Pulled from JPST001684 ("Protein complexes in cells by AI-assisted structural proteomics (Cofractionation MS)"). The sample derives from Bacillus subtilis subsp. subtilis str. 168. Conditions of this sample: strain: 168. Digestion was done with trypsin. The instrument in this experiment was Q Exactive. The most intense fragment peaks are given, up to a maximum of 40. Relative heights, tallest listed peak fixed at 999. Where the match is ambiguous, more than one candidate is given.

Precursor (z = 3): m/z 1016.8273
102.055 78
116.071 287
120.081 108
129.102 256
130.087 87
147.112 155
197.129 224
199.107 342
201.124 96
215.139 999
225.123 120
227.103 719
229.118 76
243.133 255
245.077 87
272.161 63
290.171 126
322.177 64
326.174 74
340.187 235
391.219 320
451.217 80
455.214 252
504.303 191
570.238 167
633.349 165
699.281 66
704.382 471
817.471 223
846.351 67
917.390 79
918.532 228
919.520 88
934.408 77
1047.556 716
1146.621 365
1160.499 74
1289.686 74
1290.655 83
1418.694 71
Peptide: ELPELDDEFAKDIDEE(me)VETLAELTE(me)K
Assignment confidence: weak, 60%
Not ruled out: ELPELDDEFAKDIDE(me)EVETLAELTE(me)K, very weak, 5%; ELPELDDE(me)FAKDIDEEVETLAELTE(me)K, very weak, 5%
The fragments leave the site open.
Annotated peaks under the best match: 102.055 is a1, 120.081 is imm F, 129.102 is y1-H2O, 130.087 is y1-NH3, 147.112 is y1, 199.107 is internal PE-CO, 201.124 is internal LD-CO, 215.139 is a2, 225.123 is b2-H2O, 227.103 is internal PE, 229.118 is internal LD, 243.133 is b2, 245.077 is internal DE, 272.161 is y2-H2O, 290.171 is y2, 322.177 is b3-H2O, 340.187 is b3, 391.219 is y3, 451.217 is b4-H2O, 455.214 is internal PELD, 504.303 is y4, 570.238 is internal PELDD, 633.349 is y5, 699.281 is internal PELDDE, 704.382 is y6, 817.471 is y7, 1047.556 is y9, 1146.621 is y10, 1289.686 is y11